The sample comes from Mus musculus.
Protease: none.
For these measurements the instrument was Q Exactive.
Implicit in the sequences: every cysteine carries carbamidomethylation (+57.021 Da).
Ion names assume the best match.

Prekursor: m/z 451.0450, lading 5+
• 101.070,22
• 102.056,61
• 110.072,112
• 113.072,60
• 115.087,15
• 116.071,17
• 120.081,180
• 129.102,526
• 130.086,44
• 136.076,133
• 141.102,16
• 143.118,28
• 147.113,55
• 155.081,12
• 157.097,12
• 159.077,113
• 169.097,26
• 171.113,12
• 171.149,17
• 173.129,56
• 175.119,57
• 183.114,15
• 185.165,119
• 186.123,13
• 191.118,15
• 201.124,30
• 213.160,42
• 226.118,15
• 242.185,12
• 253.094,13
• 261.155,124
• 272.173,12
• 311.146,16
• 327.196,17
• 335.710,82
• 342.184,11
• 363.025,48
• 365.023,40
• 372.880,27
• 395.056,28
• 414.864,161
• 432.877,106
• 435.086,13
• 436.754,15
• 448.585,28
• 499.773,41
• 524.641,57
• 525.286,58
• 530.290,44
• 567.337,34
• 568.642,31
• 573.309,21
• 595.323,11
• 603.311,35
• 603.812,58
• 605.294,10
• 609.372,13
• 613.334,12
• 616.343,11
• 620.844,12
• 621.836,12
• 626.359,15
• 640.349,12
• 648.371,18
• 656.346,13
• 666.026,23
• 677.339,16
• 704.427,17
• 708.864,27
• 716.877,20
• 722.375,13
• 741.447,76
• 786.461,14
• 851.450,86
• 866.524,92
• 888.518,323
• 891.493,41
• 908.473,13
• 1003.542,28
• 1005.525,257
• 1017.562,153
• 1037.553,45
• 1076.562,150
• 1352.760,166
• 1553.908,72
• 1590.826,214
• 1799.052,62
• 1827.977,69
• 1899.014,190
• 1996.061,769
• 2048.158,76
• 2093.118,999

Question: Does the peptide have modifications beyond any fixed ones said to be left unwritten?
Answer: None.

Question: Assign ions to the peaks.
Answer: 175.119 [y1] | 335.710 [y5 2+] | 741.447 [y6] | 888.518 [y7] | 1017.562 [y8] | 573.309 [y10 2+] | 621.836 [y11 2+] | 1827.977 [y16] | 1899.014 [y17] | 1996.061 [y18] | 666.026 [y18 3+] | 2093.118 [y19] | 159.077 [b2] | 327.196 [y5-NH3 2+] | 141.102 [int. PA-CO] | 155.081 [int. PG] | 169.097 [int. PA] | 226.118 [int. APG] | 102.056 [imm. E] | 120.081 [imm. F]

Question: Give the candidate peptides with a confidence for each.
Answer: GTPPAFNRPAPGAEFAPNKRR, 0.99

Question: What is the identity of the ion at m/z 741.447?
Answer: m/z 741.447 corresponds to y6, i.e. the last 6 residues (APNKRR), charge 1+.